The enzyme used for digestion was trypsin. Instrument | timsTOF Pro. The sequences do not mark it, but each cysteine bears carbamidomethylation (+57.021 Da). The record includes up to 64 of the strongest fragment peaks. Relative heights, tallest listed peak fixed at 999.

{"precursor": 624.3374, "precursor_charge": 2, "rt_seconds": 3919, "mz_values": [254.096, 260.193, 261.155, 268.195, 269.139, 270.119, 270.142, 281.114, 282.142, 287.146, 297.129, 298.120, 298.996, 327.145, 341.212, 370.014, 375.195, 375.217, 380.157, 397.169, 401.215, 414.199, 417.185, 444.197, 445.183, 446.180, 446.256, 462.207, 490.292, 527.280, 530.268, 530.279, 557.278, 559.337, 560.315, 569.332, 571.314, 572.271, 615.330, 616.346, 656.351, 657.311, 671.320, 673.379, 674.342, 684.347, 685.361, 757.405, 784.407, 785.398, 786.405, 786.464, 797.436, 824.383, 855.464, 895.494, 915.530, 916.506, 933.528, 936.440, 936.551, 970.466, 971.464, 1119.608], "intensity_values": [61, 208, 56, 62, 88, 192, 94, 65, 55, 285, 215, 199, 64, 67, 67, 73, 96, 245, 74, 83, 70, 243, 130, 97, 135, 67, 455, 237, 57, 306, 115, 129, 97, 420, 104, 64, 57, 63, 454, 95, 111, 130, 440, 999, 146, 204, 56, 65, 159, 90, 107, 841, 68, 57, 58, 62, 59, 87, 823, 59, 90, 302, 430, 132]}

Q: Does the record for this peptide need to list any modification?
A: Negative.

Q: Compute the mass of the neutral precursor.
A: 1246.660 Da, found by subtracting 1.00728 from the m/z and multiplying the difference by 2.

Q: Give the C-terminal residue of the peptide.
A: Lysine, symbol K.

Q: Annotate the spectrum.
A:
- y2 +IK, 260.193
- y3 +D, 375.217
- y4 +A, 446.256
- y5 +I, 559.337
- y6 +N, 673.379
- y7 +I, 786.464
- y8 +F, 933.528
- y9 +W, 1119.608
- y9 2+, 560.315
- b3 +QWF, 462.207
- y6-NH3, 656.351
- y8-H2O, 915.530
- y8-NH3, 916.506
- b2-H2O, 297.129
- b2-NH3, 298.120
- b3-H2O, 444.197
- b3-NH3, 445.183
- b4-H2O, 557.278
- b5-H2O, 671.320
- b6-H2O, 784.407
- b6-NH3, 785.398
- b8-H2O, 970.466
- b8-NH3, 971.464
- a2, 287.146
- precursor-H2O 2+, 615.330
- int FI, 261.155
- int INI, 341.212
- int FIN, 375.195

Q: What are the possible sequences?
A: QWFINIADIK
Confidence in the match: 99%

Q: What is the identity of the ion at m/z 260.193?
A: At m/z 260.193: y2, corresponding to the last 2 residues (IK), charge 1+.

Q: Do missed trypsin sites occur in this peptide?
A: No, none.